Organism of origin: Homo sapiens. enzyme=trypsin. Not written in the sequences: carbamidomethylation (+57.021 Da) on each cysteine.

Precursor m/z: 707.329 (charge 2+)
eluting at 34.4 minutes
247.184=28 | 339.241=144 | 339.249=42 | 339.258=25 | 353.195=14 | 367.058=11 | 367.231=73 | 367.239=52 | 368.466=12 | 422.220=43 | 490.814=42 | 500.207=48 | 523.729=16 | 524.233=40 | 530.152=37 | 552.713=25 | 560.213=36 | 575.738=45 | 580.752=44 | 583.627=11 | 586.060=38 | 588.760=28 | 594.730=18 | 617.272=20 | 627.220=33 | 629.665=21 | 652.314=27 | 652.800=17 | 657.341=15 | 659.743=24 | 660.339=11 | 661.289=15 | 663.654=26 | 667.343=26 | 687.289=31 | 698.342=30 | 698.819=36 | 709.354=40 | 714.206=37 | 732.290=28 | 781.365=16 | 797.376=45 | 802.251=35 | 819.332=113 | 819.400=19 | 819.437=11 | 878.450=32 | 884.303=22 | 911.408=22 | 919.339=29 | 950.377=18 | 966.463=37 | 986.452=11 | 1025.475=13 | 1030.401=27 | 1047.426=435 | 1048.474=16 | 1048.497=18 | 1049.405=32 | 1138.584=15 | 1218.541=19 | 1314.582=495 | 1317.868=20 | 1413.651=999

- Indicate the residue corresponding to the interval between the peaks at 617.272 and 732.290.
  Taking the difference yields 115.018, in agreement with aspartate (D), residue mass 115.027.

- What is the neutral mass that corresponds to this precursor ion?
  By the relation M = (m/z − 1.00728) × 2, M is 1412.643 Da.

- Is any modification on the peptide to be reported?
  Yes: phosphorylation on Y10.

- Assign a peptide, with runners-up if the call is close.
  VPGLPMSDQY(+79.97)VK (prob. 0.99)

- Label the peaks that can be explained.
  339.241,a4+
367.231,b4+
580.752,y9++
617.272,y4+
698.819,precursor-NH3++
732.290,y5+
797.376,b8+
802.251,internal PMSDQY(+79.97)
819.332,y6+
950.377,y7+
1030.401,y8-NH3+
1047.426,y8+
1314.582,y11+
1413.651,precursor+

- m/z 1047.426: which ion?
  The annotation at m/z 1047.426 is y8+, which stands for the last 8 residues (PMSDQYVK), charge 1+.

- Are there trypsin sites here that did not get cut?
  The peptide contains none.

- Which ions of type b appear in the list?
  b4 and b8.

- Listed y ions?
  y4, y5, y6, y7, y8, y9 and y11.